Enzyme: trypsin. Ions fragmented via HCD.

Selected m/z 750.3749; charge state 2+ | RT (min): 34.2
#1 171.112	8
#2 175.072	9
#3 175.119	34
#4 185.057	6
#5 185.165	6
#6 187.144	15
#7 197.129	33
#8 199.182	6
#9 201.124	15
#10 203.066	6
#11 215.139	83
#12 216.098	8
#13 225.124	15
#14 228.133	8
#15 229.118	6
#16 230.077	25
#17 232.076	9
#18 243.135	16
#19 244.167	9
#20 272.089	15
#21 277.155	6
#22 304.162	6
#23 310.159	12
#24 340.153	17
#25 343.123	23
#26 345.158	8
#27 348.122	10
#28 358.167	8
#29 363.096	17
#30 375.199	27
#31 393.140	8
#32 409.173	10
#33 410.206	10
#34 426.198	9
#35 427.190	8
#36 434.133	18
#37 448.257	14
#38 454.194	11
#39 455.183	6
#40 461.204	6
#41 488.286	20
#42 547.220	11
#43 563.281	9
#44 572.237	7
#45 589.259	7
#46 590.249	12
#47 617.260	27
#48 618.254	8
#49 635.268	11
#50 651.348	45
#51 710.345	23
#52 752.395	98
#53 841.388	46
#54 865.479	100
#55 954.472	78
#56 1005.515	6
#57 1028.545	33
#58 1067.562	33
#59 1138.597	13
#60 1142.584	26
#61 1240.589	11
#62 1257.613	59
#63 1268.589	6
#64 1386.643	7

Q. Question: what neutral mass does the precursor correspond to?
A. 1498.735 Da, the result of (m/z minus 1.00728) times 2.

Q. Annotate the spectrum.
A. y(1) = 175.119, internal ID-CO = 201.124, a(2) = 215.139, b(2)-H2O = 225.124, internal ID = 229.118, internal DN = 230.077, b(2) = 243.135, internal YL = 277.155, y(2) = 304.162, b(3)-H2O = 340.153, y(3) = 375.199, internal DNY = 393.140, b(4)-H2O = 454.194, b(4)-NH3 = 455.183, y(4) = 488.286, y(9)-NH3++ = 563.281, b(5)-H2O = 617.260, b(5) = 635.268, y(5) = 651.348, y(6) = 752.395, y(7) = 865.479, y(8) = 1028.545, y(9) = 1142.584, y(10)-NH3 = 1240.589, y(10) = 1257.613

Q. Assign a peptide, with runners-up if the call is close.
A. EIDNYLTYIAER, 99%
Likely also present: SDC(+57.02)AIIMFDVSSR, charge 2, m/z 750.85; its peaks: b(2) = 203.066, b(3) = 363.096, b(4) = 434.133, b(5) = 547.220, y(6) = 710.345, y(7) = 841.388, y(8) = 954.472, y(9) = 1067.562, y(10) = 1138.597